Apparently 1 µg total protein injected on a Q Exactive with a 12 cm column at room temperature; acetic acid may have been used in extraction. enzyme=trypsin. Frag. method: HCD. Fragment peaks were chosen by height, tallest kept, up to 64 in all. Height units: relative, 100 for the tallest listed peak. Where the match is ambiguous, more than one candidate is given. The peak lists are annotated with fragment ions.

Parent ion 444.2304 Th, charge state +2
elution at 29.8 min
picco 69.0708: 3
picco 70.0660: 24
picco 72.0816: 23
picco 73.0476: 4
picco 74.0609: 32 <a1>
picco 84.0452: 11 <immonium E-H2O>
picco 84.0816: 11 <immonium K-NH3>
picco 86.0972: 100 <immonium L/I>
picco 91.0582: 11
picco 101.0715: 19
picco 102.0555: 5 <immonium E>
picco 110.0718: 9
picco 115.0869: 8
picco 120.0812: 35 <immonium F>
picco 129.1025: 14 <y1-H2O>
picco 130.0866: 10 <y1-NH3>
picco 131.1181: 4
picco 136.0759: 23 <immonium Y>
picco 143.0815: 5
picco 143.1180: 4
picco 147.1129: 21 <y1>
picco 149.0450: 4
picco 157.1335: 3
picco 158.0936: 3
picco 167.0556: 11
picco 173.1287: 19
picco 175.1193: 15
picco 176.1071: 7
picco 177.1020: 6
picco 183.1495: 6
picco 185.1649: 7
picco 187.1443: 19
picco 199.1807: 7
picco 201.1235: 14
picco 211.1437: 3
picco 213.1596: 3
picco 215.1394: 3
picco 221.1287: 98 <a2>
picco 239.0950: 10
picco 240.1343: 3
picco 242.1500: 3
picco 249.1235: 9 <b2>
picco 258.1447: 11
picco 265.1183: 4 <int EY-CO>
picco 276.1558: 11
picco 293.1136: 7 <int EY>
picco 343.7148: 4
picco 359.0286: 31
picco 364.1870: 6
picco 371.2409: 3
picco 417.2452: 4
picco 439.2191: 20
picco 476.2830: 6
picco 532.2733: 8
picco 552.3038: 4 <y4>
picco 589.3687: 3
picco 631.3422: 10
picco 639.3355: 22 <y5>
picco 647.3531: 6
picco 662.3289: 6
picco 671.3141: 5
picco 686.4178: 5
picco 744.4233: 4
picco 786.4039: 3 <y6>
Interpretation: TFSEYLK
Chance of being right: 0.95
Mods: none; Formula: C42H62N8O13; Precursor error: +2.9 ppm; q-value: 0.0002; Observed mass: 886.446 Da